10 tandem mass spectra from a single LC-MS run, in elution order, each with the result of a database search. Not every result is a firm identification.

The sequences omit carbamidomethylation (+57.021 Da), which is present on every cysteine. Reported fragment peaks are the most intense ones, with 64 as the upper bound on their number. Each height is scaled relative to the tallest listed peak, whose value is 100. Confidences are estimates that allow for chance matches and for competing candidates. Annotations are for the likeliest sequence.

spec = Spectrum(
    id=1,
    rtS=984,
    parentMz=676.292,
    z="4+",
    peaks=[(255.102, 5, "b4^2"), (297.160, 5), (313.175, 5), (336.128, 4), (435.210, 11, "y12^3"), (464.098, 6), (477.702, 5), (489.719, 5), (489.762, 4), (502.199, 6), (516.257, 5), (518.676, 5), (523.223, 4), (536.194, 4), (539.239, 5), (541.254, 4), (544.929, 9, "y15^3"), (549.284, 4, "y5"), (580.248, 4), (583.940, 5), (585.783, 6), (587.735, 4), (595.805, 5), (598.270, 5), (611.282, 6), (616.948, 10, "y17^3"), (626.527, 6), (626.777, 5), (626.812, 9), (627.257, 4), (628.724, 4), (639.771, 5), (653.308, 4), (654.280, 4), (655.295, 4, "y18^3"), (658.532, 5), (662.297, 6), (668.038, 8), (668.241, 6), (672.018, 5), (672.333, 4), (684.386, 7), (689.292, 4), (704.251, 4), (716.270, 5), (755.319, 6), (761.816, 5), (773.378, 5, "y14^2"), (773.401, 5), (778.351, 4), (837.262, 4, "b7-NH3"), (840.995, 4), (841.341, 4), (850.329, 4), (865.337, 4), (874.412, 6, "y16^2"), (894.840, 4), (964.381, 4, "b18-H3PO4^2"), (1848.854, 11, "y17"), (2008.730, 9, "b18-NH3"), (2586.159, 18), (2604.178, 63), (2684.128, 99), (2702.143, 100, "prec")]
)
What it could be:
1. QRGS[+79.9663]ETDTDSEIHESASDKDSLSK (prob. 45%)
2. QRGSET[+79.9663]DTDSEIHESASDKDSLSK (prob. 20%)
3. QRGSETDT[+79.9663]DSEIHESASDKDSLSK (prob. 10%)
4. QRGSETDTDS[+79.9663]EIHESASDKDSLSK (prob. 5%)
The peaks do not settle the modification site.
Protein: Protein PRRC2C (PRRC2C, Q9Y520) | Protein positions: 1260-1283

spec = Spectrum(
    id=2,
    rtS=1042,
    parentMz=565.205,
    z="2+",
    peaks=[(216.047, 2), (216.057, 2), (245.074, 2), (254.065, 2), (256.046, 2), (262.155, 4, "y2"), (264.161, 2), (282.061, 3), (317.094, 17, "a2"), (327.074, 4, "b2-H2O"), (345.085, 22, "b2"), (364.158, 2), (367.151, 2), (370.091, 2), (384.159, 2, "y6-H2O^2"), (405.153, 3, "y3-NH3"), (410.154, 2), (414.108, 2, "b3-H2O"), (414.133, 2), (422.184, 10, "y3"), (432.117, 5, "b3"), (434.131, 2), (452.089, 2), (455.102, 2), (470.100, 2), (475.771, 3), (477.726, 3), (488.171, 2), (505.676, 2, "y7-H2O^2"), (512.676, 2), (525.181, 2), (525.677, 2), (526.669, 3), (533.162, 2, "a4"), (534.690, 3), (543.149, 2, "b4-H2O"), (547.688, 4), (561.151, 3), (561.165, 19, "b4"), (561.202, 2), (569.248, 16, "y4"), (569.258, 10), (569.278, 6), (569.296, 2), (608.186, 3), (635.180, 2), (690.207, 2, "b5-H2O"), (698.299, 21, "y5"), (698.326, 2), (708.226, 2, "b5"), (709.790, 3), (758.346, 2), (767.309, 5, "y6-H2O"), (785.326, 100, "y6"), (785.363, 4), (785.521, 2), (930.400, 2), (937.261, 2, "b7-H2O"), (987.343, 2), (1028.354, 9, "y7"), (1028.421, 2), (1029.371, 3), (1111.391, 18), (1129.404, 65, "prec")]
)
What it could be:
1. TY[+79.9663]SEFCSR (prob. 99%)
Modified residues: phosphorylation on Y2 | Bonds covered: 6 of 7 | Protein: Rho guanine nucleotide exchange factor 2 (ARHGEF2, Q92974) | Protein positions: 337-344

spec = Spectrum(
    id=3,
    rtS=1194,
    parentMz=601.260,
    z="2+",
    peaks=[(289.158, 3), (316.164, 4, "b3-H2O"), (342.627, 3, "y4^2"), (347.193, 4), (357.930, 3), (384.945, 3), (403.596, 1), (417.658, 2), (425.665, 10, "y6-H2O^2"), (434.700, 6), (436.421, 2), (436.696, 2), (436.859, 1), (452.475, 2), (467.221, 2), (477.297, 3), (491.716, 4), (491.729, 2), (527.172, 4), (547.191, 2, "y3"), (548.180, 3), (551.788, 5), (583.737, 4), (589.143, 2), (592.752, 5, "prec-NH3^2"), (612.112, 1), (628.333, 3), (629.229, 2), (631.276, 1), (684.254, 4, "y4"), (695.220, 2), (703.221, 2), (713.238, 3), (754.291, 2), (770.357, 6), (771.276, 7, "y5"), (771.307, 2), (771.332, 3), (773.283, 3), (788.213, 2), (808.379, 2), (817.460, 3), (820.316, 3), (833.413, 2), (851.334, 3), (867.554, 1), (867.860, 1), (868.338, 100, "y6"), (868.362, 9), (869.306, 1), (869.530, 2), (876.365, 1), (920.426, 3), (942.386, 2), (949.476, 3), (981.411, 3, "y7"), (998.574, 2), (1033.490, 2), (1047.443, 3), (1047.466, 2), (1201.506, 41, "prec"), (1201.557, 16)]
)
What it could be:
1. GYLPSHY[+79.9663]ER (prob. 95%)
Modified residues: phosphorylation on Y7 | Bonds covered: 5 of 8 | Protein: Pre-mRNA-processing-splicing factor 8 (PRPF8, Q6P2Q9) | Protein positions: 2250-2258

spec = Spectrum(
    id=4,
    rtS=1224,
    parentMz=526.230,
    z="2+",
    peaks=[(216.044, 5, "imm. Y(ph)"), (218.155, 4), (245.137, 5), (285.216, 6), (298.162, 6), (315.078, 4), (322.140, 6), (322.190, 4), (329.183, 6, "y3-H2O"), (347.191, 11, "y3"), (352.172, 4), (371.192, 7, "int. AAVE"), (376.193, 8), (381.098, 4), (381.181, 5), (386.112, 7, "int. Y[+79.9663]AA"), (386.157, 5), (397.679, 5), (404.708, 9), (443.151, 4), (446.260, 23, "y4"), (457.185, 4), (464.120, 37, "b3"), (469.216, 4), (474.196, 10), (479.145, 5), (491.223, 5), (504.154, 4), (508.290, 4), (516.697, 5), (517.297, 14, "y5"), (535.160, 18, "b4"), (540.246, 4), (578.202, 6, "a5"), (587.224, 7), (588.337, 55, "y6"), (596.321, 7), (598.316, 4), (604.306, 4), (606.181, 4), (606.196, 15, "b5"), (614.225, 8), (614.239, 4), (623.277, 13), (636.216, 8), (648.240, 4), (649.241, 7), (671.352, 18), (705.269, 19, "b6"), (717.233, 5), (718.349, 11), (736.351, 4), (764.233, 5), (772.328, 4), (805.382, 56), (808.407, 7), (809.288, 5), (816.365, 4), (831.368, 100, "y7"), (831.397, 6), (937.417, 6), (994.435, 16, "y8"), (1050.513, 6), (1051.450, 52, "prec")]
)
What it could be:
1. GYY[+79.9663]AAVEAK (prob. 99%)
Modified residues: phosphorylation on Y3 | Bonds covered: 6 of 8 | Protein: Superkiller complex protein 2 (SKIC2, Q15477) | Protein positions: 517-525

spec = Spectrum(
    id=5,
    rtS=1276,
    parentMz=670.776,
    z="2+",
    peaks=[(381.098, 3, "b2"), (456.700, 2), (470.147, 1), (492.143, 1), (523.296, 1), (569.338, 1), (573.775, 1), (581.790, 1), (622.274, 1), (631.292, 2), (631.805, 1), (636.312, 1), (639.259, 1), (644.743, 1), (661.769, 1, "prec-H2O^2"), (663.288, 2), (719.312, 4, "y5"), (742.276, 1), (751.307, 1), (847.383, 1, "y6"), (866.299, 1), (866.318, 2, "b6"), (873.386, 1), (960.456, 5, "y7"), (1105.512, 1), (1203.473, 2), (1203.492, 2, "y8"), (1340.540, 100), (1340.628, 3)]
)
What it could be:
1. HY[+79.9663]IQEDNWR (prob. 90%)
Modified residues: phosphorylation on Y2 | Bonds covered: 5 of 8 | Protein: Ubiquitin carboxyl-terminal hydrolase 28 (USP28, Q96RU2) | Protein positions: 679-687

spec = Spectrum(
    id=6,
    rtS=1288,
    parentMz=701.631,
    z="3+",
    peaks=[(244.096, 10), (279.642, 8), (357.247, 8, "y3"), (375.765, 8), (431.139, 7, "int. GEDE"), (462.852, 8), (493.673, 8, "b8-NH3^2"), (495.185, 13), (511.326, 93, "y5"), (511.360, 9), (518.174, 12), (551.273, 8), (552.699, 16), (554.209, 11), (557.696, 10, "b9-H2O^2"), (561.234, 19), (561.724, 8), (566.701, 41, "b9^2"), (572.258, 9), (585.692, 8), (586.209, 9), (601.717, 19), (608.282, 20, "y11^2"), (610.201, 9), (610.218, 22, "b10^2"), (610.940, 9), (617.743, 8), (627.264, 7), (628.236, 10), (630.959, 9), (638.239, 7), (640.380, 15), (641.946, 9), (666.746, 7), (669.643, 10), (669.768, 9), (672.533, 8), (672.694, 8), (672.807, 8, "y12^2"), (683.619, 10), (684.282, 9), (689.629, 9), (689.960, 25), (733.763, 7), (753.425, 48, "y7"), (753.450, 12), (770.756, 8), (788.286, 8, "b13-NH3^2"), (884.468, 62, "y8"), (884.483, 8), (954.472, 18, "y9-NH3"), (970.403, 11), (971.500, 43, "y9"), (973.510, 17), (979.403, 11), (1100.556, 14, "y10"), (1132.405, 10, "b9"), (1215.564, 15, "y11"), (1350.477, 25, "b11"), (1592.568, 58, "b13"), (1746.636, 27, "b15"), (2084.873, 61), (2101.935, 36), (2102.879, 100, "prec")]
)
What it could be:
1. Y[+79.9663]RSQSGEDESMNQPGPIK (prob. 80%)
2. YRSQS[+79.9663]GEDESMNQPGPIK (prob. 5%)
The peaks do not settle the modification site.
Protein: Peroxisomal ATPase PEX1 (PEX1, O43933) | Protein positions: 1207-1224

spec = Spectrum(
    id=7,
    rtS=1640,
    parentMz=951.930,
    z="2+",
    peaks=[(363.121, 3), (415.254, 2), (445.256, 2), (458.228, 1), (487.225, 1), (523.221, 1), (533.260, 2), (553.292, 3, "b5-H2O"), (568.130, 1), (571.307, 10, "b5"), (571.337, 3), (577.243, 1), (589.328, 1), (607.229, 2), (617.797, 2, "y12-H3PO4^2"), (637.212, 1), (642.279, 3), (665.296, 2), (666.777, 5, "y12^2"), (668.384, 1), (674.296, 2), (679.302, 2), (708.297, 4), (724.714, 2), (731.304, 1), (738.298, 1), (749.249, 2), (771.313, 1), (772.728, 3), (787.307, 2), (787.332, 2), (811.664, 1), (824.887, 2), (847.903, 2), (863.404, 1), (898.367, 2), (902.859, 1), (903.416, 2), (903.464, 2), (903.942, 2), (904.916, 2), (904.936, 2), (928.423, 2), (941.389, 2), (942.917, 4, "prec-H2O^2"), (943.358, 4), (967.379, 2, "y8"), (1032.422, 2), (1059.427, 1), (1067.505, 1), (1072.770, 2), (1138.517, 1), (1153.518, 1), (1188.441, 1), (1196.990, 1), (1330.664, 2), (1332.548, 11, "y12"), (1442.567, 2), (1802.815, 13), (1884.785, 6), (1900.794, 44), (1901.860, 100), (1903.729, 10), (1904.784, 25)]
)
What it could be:
1. ISLEQPPNGSDT[+79.9663]PNPEK (prob. 40%)
2. ISLEQPPNGS[+79.9663]DTPNPEK (prob. 20%)
The peaks do not settle the modification site.

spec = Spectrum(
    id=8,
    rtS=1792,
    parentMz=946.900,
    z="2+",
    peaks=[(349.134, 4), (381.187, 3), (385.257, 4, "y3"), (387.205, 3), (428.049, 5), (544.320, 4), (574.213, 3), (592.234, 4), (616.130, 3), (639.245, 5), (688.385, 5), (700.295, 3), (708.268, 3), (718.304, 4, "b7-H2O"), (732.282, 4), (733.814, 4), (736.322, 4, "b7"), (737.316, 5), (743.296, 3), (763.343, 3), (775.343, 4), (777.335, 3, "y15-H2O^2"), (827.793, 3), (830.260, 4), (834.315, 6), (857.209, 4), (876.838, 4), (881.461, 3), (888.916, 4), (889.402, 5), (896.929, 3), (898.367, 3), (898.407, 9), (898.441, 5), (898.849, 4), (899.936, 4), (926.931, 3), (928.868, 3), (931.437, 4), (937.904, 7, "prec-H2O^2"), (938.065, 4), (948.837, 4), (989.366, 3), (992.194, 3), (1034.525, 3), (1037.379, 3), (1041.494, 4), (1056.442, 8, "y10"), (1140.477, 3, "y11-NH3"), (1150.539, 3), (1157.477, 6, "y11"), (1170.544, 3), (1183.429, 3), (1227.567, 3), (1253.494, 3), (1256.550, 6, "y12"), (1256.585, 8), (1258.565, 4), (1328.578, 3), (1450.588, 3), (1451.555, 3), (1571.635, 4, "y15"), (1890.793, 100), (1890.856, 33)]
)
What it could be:
1. SFSEDAVTDSS[+79.9663]GSGTLPR (prob. 30%)
2. SFSEDAVTDS[+79.9663]SGSGTLPR (prob. 25%)
3. SFSEDAVTDSSGS[+79.9663]GTLPR (prob. 20%)
4. SFSEDAVTDSSGSGT[+79.9663]LPR (prob. 10%)
The peaks do not settle the modification site.
Protein: Inverted formin-2 (INF2, Q27J81) | Protein positions: 1192-1209

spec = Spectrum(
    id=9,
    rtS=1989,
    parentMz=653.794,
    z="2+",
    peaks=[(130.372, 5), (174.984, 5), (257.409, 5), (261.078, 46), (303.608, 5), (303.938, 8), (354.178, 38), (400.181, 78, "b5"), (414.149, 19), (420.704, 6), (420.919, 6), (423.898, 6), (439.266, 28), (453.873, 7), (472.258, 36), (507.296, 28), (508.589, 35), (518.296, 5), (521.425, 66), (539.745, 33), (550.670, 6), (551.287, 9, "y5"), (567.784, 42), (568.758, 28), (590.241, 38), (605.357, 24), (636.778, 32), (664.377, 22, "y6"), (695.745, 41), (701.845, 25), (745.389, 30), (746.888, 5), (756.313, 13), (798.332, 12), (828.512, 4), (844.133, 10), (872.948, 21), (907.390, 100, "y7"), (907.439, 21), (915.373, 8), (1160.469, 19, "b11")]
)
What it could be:
1. GDGGIY[+79.9663]IGSIM[+15.9949]K (prob. 90%)
Modified residues: phosphorylation on Y6 and oxidation on M11 | Bonds covered: 4 of 11

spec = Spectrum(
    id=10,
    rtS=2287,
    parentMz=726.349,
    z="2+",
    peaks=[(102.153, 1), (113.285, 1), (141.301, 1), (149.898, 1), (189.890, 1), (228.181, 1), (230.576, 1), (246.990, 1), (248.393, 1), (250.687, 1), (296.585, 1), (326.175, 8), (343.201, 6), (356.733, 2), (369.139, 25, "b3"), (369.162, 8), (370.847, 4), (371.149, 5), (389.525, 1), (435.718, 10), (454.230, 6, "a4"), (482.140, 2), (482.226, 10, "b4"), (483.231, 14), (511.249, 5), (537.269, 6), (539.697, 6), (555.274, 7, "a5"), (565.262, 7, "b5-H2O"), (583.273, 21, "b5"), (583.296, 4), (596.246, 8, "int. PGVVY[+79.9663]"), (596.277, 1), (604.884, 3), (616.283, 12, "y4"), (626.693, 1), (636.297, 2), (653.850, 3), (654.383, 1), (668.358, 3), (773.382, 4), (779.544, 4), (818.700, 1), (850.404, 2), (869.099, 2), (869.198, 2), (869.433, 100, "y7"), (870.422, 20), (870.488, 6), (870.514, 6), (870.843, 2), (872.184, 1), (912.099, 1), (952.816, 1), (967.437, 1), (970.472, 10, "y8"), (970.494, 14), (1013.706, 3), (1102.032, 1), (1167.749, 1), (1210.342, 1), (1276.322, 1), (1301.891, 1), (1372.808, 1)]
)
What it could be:
1. [-17.0265]-QEQLTPGVVY[+79.9663]VR (prob. 90%)
Modified residues: cyclisation to pyroglutamate on the N-terminus and phosphorylation on Y10 | Bonds covered: 4 of 11 | Protein: MKI67 FHA domain-interacting nucleolar phosphoprotein (NIFK, Q9BYG3) | Protein positions: 39-50

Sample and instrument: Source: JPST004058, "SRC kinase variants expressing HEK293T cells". Species sampled: Homo sapiens. Sample details: strain: HEK293T; material: cell lysate; extract: TiO2 phosphopeptide enrichment. The protease here was trypsin.